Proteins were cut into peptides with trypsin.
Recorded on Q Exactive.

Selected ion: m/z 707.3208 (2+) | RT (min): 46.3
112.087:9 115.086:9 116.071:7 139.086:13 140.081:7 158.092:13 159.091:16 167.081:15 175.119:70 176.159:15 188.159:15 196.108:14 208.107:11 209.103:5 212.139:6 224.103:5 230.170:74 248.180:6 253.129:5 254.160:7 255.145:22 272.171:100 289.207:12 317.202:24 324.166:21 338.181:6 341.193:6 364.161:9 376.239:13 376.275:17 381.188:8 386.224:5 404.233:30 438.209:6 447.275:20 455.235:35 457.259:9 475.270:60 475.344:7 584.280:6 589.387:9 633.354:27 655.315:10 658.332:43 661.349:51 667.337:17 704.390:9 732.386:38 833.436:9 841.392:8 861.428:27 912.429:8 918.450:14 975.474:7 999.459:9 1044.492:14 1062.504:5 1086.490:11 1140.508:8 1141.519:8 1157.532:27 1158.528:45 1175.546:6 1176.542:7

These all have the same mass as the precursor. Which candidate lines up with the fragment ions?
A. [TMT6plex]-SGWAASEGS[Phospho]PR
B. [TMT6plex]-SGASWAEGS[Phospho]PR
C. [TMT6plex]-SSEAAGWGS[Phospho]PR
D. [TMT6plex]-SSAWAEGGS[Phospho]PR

Answer: D

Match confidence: 99%
What each peak is: y2+ = 272.171, tag ion = 230.170, y1+ = 175.119, b3+ = 475.270, b4+ = 661.349, precursor-H3PO4++ = 658.332, b5+ = 732.386, y5-H3PO4+ = 455.235, b2+ = 404.233, b6+ = 861.428, a4+ = 633.354, b1+ = 317.202, y2-NH3+ = 255.145, a3+ = 447.275, immonium W = 159.091, b7+ = 918.450, b9-H3PO4+ = 1044.492, a2+ = 376.239, y1-NH3+ = 158.092, a1+ = 289.207, y7-H3PO4+ = 655.315, y10-H3PO4+ = 999.459, a6+ = 833.436, immonium R-NH3 = 112.087, a5+ = 704.390, b3-H2O+ = 457.259, y9-H3PO4+ = 912.429, y8-H3PO4+ = 841.392, y2-H2O+ = 254.160, b8+ = 975.474, y3-H3PO4+ = 341.193, y6-H3PO4+ = 584.280, b2-H2O+ = 386.224